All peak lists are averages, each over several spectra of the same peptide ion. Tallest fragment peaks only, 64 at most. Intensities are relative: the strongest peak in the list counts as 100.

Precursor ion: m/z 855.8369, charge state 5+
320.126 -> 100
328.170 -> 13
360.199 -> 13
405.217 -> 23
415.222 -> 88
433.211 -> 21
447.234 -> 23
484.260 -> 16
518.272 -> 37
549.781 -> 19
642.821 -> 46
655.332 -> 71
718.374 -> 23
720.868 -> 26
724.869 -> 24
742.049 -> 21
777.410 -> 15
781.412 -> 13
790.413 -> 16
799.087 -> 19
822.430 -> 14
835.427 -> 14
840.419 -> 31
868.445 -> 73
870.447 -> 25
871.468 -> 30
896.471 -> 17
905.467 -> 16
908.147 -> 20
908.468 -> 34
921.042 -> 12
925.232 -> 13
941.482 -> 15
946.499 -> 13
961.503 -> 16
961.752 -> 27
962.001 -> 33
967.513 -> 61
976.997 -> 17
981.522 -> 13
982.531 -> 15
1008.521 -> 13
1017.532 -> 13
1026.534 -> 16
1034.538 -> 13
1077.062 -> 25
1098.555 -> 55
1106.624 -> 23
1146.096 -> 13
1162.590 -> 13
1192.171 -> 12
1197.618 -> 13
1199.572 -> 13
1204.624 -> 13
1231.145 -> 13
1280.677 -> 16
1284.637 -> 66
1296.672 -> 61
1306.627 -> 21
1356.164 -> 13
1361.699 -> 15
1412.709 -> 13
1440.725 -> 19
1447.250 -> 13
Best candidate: GFDIFLDLKFHDIPNTAAHAVAAAADLGVWMVNVHASGGAR [high]
Chemical formula: C194H292N54O54S
Calculated monoisotopic mass: 4274.1484 Da
Bonds covered: 21 of 40
Marked peaks: 320.126 is b3+, 328.170 is y7++, 360.199 is y4+, 405.217 is a4+, 433.211 is b4+, 447.234 is y5+, 484.260 is y10++, 518.272 is y6+, 549.781 is y11++, 642.821 is y12++, 655.332 is y7+, 718.374 is b19+++, 720.868 is y14++, 724.869 is b12++, 742.049 is b20+++, 777.410 is y15++, 781.412 is b13++, 822.430 is b23+++, 868.445 is y9+, 870.447 is y17++, 905.467 is y28+++, 941.482 is y19++, 967.513 is y10+, 976.997 is y20++, 1008.521 is b18++, 1017.532 is y21-H2O++, 1026.534 is y21++, 1077.062 is b19++, 1098.555 is y11+, 1197.618 is b22++, 1284.637 is y12+, 1361.699 is b26++, 1440.725 is y14+

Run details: Organism: Escherichia coli. Acquired with HCD fragmentation.